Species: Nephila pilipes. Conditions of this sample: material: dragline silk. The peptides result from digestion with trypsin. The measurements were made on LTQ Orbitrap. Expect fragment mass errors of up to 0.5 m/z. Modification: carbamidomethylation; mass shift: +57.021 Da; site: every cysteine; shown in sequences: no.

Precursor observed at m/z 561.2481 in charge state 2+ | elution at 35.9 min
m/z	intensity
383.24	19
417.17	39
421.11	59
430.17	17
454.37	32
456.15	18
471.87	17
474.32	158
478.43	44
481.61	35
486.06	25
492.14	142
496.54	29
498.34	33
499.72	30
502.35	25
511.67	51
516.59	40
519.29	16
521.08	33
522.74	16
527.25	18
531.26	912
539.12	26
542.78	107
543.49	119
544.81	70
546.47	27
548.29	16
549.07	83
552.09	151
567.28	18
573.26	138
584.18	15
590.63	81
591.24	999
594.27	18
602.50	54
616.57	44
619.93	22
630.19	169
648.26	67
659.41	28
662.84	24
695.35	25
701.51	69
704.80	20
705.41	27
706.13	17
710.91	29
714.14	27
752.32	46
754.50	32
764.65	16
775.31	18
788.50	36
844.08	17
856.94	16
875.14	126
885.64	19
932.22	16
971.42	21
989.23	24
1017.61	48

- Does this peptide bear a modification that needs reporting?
  Yes, the peptide has oxidation on M2.

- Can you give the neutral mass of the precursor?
  1120.482 Da, calculated as (m/z − 1.00728) × 2.

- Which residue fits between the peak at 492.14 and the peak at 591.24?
  Gap: 99.10 | Match: valine (V) | Residue mass: 99.07

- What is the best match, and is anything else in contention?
  SM(ox)ADAVGGGLGGN - 99%

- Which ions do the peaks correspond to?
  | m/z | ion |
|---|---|
| 417.17 | y5 |
| 421.11 | b4 |
| 474.32 | y6 |
| 492.14 | b5 |
| 531.26 | y7 |
| 552.09 | prec-18^2+ |
| 573.26 | b6-18 |
| 591.24 | b6 |
| 630.19 | b7-18 or y8 |
| 648.26 | b7 |
| 705.41 | b8 |
| 971.42 | b12-18 |

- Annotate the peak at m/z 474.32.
  m/z 474.32 is identified as y6, representing the last 6 residues (GGLGGN), charge 1+.

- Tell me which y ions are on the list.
  y5, y6 and y7.